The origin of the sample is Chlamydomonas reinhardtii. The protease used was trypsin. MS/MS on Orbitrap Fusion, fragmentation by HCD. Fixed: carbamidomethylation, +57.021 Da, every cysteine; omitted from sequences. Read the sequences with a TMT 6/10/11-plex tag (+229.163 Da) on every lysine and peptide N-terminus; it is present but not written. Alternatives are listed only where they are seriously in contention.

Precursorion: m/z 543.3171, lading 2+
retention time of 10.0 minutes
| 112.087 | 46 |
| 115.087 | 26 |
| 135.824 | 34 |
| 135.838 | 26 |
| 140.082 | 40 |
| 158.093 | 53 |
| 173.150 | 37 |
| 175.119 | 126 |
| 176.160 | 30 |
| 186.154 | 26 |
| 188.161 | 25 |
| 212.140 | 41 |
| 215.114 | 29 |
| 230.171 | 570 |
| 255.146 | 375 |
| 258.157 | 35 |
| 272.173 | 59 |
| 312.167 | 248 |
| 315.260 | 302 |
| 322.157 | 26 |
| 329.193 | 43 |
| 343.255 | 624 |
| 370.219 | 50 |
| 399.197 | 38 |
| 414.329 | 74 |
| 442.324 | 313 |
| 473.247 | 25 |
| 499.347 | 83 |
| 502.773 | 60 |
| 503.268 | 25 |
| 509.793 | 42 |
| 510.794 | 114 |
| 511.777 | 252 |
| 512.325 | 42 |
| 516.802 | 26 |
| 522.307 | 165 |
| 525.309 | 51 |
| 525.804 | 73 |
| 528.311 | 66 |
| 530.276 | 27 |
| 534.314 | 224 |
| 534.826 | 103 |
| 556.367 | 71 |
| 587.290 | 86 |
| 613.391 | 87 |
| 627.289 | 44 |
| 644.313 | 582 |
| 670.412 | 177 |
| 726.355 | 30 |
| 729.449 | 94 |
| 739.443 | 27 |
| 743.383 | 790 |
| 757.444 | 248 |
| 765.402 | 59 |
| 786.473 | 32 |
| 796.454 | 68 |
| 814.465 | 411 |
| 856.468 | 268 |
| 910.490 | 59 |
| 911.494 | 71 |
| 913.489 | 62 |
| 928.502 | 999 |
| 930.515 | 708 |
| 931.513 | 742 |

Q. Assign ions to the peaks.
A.
y1 175.119
y2 272.173
y3 329.193
y5 473.247
y6 530.276
y7 587.290
y8 644.313
y9 743.383
b1 343.255
b2 442.324
b3 499.347
b4 556.367
b5 613.391
b6 670.412
b7 757.444
b8 814.465
y1-NH3 158.093
y2-NH3 255.146
y3-NH3 312.167
y4-NH3 399.197
y8-NH3 627.289
y9-NH3 726.355
b8-H2O 796.454
a1 315.260
a2 414.329
a7 729.449
a8 786.473
precursor-H2O 2+ 534.314
immonium R-NH3 112.087
intact tag 230.171

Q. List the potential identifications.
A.
  LVGGGGSGPR	99%